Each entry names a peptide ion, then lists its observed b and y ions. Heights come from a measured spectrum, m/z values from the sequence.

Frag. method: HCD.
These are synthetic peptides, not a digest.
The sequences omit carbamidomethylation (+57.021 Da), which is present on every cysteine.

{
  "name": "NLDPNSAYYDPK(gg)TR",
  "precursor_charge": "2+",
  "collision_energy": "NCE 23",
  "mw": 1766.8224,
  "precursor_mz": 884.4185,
  "peak_list": [[175.119,3,"y1"],[228.134,15,"b2"],[343.161,10,"b3"],[615.357,35,"y4"],[641.289,5,"b6"],[712.326,15,"b7"],[713.341,100,"y11^2"],[730.384,10,"y5"],[770.855,35,"y12^2"],[827.397,5,"y13^2"],[893.448,19,"y6"],[1056.511,25,"y7"],[1127.548,8,"y8"],[1153.480,11,"b10"],[1214.580,7,"y9"],[1425.676,20,"y11"]]
}

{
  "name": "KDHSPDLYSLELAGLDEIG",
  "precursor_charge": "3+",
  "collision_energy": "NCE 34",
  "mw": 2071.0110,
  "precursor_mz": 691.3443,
  "peak_list": [[189.123,59,"y2"],[244.129,6,"b2"],[283.140,2,"b5^2"],[381.188,7,"b3"],[468.220,18,"b4"],[478.727,7,"b8^2"],[522.243,16,"b9^2"],[578.785,21,"b10^2"],[643.307,100,"b11^2"],[674.336,2,"y7"],[680.300,6,"b6"],[699.849,58,"b12^2"],[735.367,46,"b13^2"],[763.878,59,"b14^2"],[793.384,12,"b7"],[820.420,11,"b15^2"],[877.933,24,"b16^2"],[942.455,13,"b17^2"],[956.447,15,"b8"],[1043.479,6,"b9"],[1156.563,7,"b10"],[1285.606,14,"b11"],[1398.690,4,"b12"]]
}

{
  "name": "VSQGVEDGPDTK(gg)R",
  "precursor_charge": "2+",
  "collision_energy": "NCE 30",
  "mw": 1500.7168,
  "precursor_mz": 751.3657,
  "peak_list": [[175.119,10,"y1"],[187.108,5,"b2"],[315.166,3,"b3"],[372.188,30,"b4"],[417.257,5,"y2"],[451.720,2,"y7^2"],[471.256,14,"b5"],[516.241,4,"y8^2"],[518.305,15,"y3"],[565.775,2,"y9^2"],[594.286,10,"y10^2"],[600.299,5,"b6"],[633.331,3,"y4"],[658.315,21,"y11^2"],[701.831,31,"y12^2"],[715.326,7,"b7"],[730.384,26,"y5"],[787.406,81,"y6"],[902.433,53,"y7"],[1031.475,100,"y8"],[1130.544,17,"y9"],[1187.565,52,"y10"],[1315.624,3,"y11"],[1327.612,2,"b12"]]
}

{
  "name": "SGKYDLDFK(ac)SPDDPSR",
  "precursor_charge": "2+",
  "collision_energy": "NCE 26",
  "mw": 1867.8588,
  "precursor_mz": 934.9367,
  "peak_list": [[359.204,100,"y3"],[436.219,16,"b4"],[474.231,12,"y4"],[551.246,28,"b5"],[664.330,33,"b6"],[686.310,31,"y6"],[773.342,52,"y7"],[779.357,30,"b7"],[862.910,14,"y14^2"],[926.425,47,"b8"],[943.448,30,"y8"],[1090.516,40,"y9"],[1096.531,26,"b9"],[1183.563,14,"b10"],[1205.543,31,"y10"],[1318.627,15,"y11"],[1433.654,16,"y12"],[1510.670,56,"b13"],[1596.718,30,"y13"]]
}

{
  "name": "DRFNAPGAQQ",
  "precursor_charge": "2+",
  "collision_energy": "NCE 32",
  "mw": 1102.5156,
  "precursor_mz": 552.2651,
  "peak_list": [[147.076,65,"y1"],[272.135,8,"b2"],[275.135,9,"y2"],[379.683,6,"b7^2"],[415.201,8,"b8^2"],[419.204,5,"b3"],[500.246,43,"y5"],[533.247,25,"b4"],[571.283,5,"y6"],[604.284,100,"b5"],[758.358,59,"b7"],[829.395,74,"b8"],[957.454,65,"b9"]]
}